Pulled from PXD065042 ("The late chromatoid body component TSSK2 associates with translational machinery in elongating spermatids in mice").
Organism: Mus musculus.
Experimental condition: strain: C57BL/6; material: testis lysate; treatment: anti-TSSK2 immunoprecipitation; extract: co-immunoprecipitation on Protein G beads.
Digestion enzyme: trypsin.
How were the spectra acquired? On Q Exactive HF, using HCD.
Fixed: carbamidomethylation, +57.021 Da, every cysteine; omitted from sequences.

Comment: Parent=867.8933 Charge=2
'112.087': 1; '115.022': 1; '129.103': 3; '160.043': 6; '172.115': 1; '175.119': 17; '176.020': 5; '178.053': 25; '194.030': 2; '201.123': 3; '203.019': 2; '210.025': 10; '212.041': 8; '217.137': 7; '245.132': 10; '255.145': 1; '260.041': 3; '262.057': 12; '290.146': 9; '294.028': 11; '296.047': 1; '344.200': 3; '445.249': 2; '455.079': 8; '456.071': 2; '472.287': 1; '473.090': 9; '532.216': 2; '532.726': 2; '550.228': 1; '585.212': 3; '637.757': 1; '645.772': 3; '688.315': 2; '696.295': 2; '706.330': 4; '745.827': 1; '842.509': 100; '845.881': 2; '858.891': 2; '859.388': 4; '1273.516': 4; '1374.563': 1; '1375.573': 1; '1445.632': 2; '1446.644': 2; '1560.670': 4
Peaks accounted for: {"immonium R-17": 112.087, "y1": 175.119, "a2": 217.137, "b2": 245.132, "y2": 290.146, "b3": 344.200, "b4": 445.249, "y4-18": 532.216, "y8^2": 532.726, "y4": 550.228, "internal PENED": 585.212, "y10^2": 645.772, "y5-18": 688.315, "y11^2": 696.295, "y5": 706.330, "y12^2": 745.827, "prec-18^2": 858.891, "prec-18^2 13C": 859.388, "y10-17": 1273.516, "y11-17": 1374.563, "y11-17 13C": 1375.573, "b12": 1445.632, "b12 13C": 1446.644, "b13": 1560.670}
Assignment: MLVTPENEDRMEDR
Chance of being right: 0.99
PTMs: none
Molecular formula: C69H115N21O27S2
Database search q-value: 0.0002
Precursor neutral mass: 1733.772 Da